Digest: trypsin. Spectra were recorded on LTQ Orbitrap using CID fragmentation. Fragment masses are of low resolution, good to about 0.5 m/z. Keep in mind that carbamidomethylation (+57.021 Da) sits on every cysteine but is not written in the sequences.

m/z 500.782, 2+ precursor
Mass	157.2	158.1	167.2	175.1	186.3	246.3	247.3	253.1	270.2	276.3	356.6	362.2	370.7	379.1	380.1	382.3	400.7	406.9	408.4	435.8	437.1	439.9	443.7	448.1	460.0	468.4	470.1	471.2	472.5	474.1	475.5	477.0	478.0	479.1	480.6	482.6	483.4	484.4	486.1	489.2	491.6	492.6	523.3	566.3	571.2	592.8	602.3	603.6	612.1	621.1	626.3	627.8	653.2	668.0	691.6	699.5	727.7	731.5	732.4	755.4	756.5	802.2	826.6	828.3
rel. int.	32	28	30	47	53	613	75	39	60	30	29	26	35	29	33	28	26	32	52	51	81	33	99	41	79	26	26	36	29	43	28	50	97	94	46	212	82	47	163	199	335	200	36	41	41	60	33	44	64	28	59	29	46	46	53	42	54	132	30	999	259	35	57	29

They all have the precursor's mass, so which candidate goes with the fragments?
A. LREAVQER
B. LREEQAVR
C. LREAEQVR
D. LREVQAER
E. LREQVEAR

It is E, LREQVEAR. Matched b and y ions by option: 6 for A, 6 for B, 7 for C, 6 for D and 9 for E.

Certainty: fairly high
Fragment ions:
ion	m/z
y1-H2O	157.2
y1	175.1
y2	246.3
b2-NH3	253.1
b2	270.2
b3-NH3	382.3
p-H2O^2+	491.6
y5	602.3
b5	626.3
y6	731.5
y6 isotope	732.4
b6	755.4
b6 isotope	756.5
b7	826.6